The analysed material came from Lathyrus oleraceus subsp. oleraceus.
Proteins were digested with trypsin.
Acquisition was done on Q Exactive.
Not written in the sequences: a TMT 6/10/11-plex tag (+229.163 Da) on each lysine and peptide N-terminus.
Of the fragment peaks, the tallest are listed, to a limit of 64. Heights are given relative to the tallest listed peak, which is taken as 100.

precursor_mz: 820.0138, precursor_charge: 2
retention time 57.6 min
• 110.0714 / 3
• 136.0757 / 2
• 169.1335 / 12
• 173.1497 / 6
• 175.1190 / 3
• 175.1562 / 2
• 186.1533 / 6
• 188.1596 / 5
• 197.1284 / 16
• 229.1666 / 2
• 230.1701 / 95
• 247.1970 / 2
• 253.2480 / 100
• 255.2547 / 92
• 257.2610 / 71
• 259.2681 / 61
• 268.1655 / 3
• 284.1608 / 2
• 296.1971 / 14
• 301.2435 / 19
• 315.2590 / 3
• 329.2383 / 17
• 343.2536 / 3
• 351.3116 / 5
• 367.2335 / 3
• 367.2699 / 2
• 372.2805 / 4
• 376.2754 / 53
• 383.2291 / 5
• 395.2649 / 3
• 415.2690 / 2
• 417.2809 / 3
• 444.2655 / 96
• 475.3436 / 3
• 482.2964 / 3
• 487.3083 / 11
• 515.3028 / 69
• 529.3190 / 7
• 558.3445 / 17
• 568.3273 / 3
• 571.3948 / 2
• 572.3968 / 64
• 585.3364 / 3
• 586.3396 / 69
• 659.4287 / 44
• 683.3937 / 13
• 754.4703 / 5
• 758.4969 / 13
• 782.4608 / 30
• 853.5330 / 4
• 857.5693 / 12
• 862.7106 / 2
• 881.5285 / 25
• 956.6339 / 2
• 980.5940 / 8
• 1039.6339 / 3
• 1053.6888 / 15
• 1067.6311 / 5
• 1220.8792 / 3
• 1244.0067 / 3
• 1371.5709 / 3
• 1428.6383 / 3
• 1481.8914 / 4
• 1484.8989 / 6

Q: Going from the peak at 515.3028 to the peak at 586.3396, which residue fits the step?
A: The observed gap, 71.0368, agrees with the residue mass of alanine (A), 71.0371.

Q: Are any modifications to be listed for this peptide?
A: No reportable modification.

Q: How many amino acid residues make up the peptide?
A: Number of residues: 12.

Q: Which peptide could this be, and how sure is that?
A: VDAAPVVVSPVK, 99%

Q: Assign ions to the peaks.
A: internal PV-CO (169.1335); internal PV (197.1284); whole tag (230.1701); internal APV (268.1655); internal VSP (284.1608); internal PVV (296.1971); a1 (301.2435); b1 (329.2383); internal APVV (367.2335); y1 (376.2754); internal VVSP (383.2291); internal PVVV (395.2649); b2 (444.2655); y2 (475.3436); internal PVVVS (482.2964); a3 (487.3083); b3 (515.3028); a4 (558.3445); b4-H2O (568.3273); y3 (572.3968); b4 (586.3396); y4 (659.4287); b5 (683.3937); a6 (754.4703); y5 (758.4969); b6 (782.4608); a7 (853.5330); y6 (857.5693); b7 (881.5285); y7 (956.6339); b8 (980.5940); a9 (1039.6339); y8 (1053.6888); b9 (1067.6311)